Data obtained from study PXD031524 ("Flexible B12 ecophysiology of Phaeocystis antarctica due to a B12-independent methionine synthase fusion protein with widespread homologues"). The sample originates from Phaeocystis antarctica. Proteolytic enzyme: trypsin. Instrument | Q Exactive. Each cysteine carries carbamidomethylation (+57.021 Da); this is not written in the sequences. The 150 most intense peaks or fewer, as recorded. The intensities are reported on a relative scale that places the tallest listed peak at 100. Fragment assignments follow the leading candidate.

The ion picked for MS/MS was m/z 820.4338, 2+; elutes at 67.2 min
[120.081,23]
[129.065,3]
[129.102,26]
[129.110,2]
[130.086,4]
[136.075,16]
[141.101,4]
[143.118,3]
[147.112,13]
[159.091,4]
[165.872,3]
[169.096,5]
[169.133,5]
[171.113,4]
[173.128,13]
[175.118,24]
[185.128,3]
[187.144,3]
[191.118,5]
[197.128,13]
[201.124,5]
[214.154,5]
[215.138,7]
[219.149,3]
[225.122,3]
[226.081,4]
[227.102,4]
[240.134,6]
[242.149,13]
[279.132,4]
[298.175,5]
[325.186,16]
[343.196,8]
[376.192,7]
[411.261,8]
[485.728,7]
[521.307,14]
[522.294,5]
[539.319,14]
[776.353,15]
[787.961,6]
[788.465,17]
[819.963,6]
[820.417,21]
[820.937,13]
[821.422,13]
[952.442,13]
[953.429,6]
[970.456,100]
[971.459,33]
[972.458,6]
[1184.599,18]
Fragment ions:
ion	m/z
y1 +R	175.118
y3 +SN	376.192
y7	776.353
y9 +PP	970.456
y9 2+	485.728
b2 +QL	242.149
b3 +T	343.196
y9-H2O	952.442
y9-NH3	953.429
b2-NH3	225.122
b3-H2O	325.186
b5-H2O	539.319
a2	214.154
int LT-CO	187.144
int LT-H2O	197.128
int LT	215.138
y9 isotope	971.459
y9 2nd isotope	972.458
Proposed peptide: QLTITIPPGVEDSNR - very strong, 99%
Modifications: none
Calculated mass: 1638.8577 Da
Precursor error: -2.8 ppm
Intensity explained: 51%
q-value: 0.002
Protein match: Uncharacterized protein (PANT1444_LOCUS21585, A0A7S0NGF3)
Taxon: Phaeocystis antarctica